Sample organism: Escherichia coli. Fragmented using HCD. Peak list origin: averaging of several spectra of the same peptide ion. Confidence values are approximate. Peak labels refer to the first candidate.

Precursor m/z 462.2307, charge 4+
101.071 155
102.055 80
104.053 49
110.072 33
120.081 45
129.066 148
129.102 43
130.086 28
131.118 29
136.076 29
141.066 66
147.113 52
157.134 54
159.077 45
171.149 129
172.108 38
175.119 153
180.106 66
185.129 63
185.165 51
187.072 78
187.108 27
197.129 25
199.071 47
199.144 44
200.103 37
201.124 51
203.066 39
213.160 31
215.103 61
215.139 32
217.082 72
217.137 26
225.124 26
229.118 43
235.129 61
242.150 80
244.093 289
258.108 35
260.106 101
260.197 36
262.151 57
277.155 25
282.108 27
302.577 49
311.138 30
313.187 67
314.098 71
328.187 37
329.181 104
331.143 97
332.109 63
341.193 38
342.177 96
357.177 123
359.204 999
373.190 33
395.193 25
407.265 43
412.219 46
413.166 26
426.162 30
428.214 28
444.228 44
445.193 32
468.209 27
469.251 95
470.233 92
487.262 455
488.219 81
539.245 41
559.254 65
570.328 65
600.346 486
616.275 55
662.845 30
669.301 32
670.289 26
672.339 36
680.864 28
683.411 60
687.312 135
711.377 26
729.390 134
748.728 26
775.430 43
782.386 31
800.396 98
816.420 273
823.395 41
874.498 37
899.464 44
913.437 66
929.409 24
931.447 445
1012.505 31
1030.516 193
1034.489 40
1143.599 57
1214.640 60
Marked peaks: [(101.071, "a2+"), (102.055, "immonium E"), (104.053, "immonium M"), (129.066, "b2+"), (157.134, "int AL-CO"), (159.077, "int AD-CO"), (172.108, "int QA-CO"), (175.119, "y1+"), (180.106, "y3++"), (185.129, "int AL"), (185.165, "int LV-CO"), (187.072, "int AD"), (187.108, "int VD-CO"), (199.071, "int SE-H2O"), (200.103, "int QA"), (201.124, "int DL-CO"), (203.066, "int DS"), (213.160, "int LV"), (215.103, "int VD"), (217.082, "int SE"), (229.118, "int DL"), (235.129, "y4-H2O++"), (242.150, "int LQ"), (244.093, "b3+"), (262.151, "y2+"), (313.187, "int QAL"), (314.098, "int DSE-H2O"), (328.187, "int LVD"), (329.181, "a4+"), (332.109, "int DSE"), (341.193, "y3-H2O+"), (342.177, "y3-NH3+"), (357.177, "b4+"), (359.204, "y3+"), (445.193, "int DSEL"), (469.251, "y4-H2O+"), (470.233, "y4-NH3+"), (487.262, "y4+"), (600.346, "y5+"), (662.845, "y12-H2O++"), (711.377, "y6-H2O+"), (729.390, "y6+"), (913.437, "y8-H2O+"), (931.447, "y8+"), (1143.599, "y10+"), (1214.640, "y11+")]
Proposed sequence: GADLM(+15.99)QALVDSELQPSR
Match confidence: 0.99
Modified residues: oxidation on M5
Calculated mass: 1844.8938 Da
Intensity explained: 66%
Species: Escherichia coli